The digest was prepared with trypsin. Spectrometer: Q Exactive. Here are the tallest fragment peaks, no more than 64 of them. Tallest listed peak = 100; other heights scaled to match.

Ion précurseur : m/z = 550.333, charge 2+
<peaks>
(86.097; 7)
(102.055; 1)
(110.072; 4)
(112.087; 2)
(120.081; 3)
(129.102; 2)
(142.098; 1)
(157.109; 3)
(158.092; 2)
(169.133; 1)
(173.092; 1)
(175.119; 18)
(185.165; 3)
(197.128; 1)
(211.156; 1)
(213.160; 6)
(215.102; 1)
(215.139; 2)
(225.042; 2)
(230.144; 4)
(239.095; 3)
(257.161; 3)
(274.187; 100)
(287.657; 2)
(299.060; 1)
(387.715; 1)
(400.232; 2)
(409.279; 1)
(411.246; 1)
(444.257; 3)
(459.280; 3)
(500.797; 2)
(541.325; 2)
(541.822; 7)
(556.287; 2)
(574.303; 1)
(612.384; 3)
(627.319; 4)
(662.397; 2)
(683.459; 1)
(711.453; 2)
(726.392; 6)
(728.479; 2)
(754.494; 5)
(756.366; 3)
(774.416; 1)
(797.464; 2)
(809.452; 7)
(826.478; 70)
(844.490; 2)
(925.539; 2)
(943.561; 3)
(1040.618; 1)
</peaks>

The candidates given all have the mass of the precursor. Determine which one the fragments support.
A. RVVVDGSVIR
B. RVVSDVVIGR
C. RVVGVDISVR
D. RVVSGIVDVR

D, i.e. RVVSGIVDVR.

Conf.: very strong, 99%
Fragment ions: [(175.119, "y1"), (274.187, "y2"), (844.490, "y8"), (943.561, "y9"), (612.384, "b6"), (711.453, "b7"), (826.478, "b8"), (925.539, "b9"), (157.109, "y1-18"), (158.092, "y1-17"), (257.161, "y2-17"), (809.452, "b8-17"), (683.459, "a7"), (541.325, "precursor-18^2"), (541.822, "precursor-17^2"), (185.165, "int IV-28"), (213.160, "int IV"), (215.102, "int VD"), (86.097, "imm. L/I"), (112.087, "imm. R-17")]
Apparently also in the isolation window: QRVDGLGVAESEVHR [z=3] - y3 411.246, b5 556.287, y5 627.319, b7 726.392, y6 756.366